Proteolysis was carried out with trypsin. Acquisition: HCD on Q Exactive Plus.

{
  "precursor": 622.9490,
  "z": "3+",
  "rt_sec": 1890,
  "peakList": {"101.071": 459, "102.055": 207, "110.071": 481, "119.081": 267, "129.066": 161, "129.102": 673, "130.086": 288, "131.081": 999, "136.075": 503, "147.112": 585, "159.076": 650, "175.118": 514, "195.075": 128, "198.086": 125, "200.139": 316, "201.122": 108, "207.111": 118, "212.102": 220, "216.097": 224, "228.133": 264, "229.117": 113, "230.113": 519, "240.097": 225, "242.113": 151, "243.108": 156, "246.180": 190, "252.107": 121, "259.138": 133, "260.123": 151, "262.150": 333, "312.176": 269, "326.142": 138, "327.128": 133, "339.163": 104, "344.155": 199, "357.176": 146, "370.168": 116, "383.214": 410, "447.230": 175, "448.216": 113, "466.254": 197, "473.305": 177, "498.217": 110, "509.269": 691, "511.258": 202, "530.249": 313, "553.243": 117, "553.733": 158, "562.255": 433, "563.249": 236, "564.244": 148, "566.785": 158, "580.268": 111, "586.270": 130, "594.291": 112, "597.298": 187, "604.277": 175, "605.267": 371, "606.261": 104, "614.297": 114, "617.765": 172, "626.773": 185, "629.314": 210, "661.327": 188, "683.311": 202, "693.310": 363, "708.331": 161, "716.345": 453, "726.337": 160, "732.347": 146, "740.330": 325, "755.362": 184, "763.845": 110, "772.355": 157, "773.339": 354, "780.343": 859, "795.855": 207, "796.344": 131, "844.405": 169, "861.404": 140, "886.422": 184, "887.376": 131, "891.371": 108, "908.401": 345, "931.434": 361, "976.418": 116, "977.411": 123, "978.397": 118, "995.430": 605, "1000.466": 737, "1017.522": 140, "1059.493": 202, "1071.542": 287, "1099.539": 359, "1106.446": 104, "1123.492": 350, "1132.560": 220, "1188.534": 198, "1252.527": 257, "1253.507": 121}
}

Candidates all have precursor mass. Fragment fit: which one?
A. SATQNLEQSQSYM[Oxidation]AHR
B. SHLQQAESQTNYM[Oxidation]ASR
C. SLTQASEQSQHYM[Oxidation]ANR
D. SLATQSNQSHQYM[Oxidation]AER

Select A (SATQNLEQSQSYM[Oxidation]AHR). The b and y ions that match come to 16 for A, 3 for B, 2 for C and 2 for D.

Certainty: confident, 99%
Fragment ions:
| m/z | ion |
|---|---|
| 175.118 | y1 |
| 312.176 | y2 |
| 383.214 | y3 |
| 530.249 | y4 |
| 693.310 | y5 |
| 780.343 | y6 |
| 908.401 | y7 |
| 995.430 | y8 |
| 498.217 | y8^2+ |
| 1123.492 | y9 |
| 1252.527 | y10 |
| 626.773 | y10^2+ |
| 683.311 | y11^2+ |
| 740.330 | y12^2+ |
| 159.076 | b2 |
| 260.123 | b3 |
| 466.254 | y4-CH4SO |
| 629.314 | y5-CH4SO |
| 716.345 | y6-CH4SO |
| 844.405 | y7-CH4SO |
| 891.371 | y7-NH3 |
| 931.434 | y8-CH4SO |
| 978.397 | y8-NH3 |
| 1059.493 | y9-CH4SO |
| 553.243 | y9-H2O^2+ |
| 553.733 | y9-NH3^2+ |
| 1188.534 | y10-CH4SO |
| 617.765 | y10-H2O^2+ |
| 708.331 | y12-CH4SO^2+ |
| 795.855 | y13-NH3^2+ |
| 242.113 | b3-H2O |
| 370.168 | b4-H2O |
| 597.298 | b6-H2O |
| 726.337 | b7-H2O |
| 131.081 | a2 |
| 326.142 | int TQN-H2O |
| 339.163 | int NLE-H2O |
| 344.155 | int TQN |
| 357.176 | int NLE |
| 101.071 | imm Q |
| 102.055 | imm E |
| 110.071 | imm H |
| 136.075 | imm Y |